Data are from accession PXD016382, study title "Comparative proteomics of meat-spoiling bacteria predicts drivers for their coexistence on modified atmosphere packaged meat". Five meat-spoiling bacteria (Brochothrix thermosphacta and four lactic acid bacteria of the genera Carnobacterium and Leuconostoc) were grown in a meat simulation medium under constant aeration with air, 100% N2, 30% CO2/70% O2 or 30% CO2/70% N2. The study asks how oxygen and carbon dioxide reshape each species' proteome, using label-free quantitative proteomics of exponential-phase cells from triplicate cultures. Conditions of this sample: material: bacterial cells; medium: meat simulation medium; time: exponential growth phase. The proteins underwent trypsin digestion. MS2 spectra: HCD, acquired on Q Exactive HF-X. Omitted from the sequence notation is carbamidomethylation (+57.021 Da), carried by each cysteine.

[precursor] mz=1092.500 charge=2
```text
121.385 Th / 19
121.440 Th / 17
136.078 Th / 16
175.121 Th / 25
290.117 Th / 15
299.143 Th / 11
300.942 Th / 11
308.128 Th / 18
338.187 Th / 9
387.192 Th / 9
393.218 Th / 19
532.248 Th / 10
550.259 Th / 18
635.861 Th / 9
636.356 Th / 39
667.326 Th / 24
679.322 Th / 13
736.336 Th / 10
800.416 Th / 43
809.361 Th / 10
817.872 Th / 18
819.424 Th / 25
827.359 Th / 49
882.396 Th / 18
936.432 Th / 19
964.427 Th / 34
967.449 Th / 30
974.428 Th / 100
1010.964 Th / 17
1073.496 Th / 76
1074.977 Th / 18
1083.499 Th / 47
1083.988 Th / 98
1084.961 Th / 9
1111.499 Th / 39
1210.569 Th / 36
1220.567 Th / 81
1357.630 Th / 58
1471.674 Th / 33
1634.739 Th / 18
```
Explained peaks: 175.121 (y1 +R), 338.187 (y2 +Y), 667.326 (y5 +SNQ), 974.428 (y7 +FC), 1073.496 (y8 +V), 1220.567 (y9 +F), 1471.674 (y11 +NH), 736.336 (y11++), 1634.739 (y12 +Y), 817.872 (y12++), 882.396 (y13++ +E), 967.449 (y15++ +GL), 1010.964 (y16++ +S), 308.128 (b3 +YSG), 550.259 (b5 +LE), 964.427 (b8 +YNH), 1111.499 (b9 +F), 1210.569 (b10 +V), 1357.630 (b11 +F), 679.322 (b11++), 290.117 (b3-H2O), 532.248 (b5-H2O), 809.361 (b7-H2O), 936.432 (a8), 1083.499 (precursor-H2O++), 1083.988 (precursor-NH3++), 387.192 (int(SGLE)), 136.078 (immonium Y)
Match: YSGLEYNHFVFCSNQYR (99%)
Modifications: only the fixed ones; Theoretical neutral mass: 2182.9531 Da; Backbone bonds with an ion: 13 of 16; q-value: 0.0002; Stretches of unproven order: N7-H8, S13-Q15